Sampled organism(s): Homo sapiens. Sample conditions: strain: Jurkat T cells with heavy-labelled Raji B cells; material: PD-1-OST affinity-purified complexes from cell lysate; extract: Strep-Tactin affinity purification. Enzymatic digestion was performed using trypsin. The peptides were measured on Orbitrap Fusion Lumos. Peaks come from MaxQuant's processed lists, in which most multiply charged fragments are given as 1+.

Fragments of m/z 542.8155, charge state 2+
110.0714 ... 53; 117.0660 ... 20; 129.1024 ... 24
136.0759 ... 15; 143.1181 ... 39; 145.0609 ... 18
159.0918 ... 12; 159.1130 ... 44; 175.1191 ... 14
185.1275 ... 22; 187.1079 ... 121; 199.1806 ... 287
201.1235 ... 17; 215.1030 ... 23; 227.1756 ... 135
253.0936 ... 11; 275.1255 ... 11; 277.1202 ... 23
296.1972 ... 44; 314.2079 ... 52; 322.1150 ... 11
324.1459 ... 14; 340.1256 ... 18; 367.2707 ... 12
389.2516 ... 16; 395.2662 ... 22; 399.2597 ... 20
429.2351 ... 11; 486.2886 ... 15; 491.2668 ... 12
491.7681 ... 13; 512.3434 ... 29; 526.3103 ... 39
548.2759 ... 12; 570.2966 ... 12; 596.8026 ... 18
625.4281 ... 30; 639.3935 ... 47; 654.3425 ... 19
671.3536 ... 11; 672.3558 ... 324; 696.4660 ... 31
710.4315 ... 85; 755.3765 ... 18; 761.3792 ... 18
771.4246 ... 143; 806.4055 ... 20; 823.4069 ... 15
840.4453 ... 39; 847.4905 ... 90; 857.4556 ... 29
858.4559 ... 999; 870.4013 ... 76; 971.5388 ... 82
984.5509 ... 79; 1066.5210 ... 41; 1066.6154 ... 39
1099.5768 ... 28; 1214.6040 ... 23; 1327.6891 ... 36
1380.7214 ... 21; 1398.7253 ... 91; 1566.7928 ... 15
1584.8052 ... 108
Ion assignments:
185.1275 → y1 +R(+10.01)
399.2597 → y3 +TL
486.2886 → y4 +S
672.3558 → y6 +EG
771.4246 → y7 +V
858.4559 → y8 +S
971.5388 → y9 +L
227.1756 → b2 +LL
314.2079 → b3 +S
654.3425 → y6-H2O
840.4453 → y8-H2O
296.1972 → b3-H2O
395.2662 → b4-H2O
199.1806 → a2
117.0660 → GS-CO internal
145.0609 → GS internal
159.1130 → SV-CO internal
187.1079 → SV internal
201.1235 → LS internal
429.2351 → LSVE internal
Sequence: LLSVEGSTLR(+10.01) [0.99]
Chemical formula: C40[13C]6H83N9[15N]4O16
Calculated monoisotopic mass: 1083.6163 Da
Share of listed intensity explained: 64%
Backbone bonds with an ion: 7 of 9
Protein match: Unconventional myosin-Ic (MYO1C, O00159)
Protein positions: 341-350
Taxon: Homo sapiens
Residues whose order the peaks leave open: E5-G6, T8-L9